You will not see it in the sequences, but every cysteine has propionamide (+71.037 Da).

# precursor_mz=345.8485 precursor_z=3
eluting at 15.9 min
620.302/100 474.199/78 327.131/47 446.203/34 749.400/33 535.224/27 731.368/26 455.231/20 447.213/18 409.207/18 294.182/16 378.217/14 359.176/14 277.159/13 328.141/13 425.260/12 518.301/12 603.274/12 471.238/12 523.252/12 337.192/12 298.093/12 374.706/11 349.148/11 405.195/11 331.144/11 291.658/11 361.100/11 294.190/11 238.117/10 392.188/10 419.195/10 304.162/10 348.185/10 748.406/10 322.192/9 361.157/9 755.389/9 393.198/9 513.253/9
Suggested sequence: CIKPNDFK (99%)
Modifications: only the fixed ones; Monoisotopic mass: 1034.5219 Da; Mass error: +1.7 ppm; Cleavages seen: 5 of 7; Neutral mass: 1034.524 Da
Fragment annotation: 294.18 (y(2) +FK) | 409.21 (y(3) +D) | 523.25 (y(4) +N) | 620.30 (y(5) +P) | 748.41 (y(6) +K) | 374.71 (y(6)++) | 277.16 (y(2)-NH3) | 392.19 (y(3)-NH3) | 603.27 (y(5)-NH3) | 731.37 (y(6)-NH3) | 327.13 (int. PND) | 474.20 (int. PNDF)

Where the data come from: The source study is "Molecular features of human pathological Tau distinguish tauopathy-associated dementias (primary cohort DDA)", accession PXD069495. Species of origin: Homo sapiens. Protein digestion was performed with trypsin. Run on timsTOF Pro.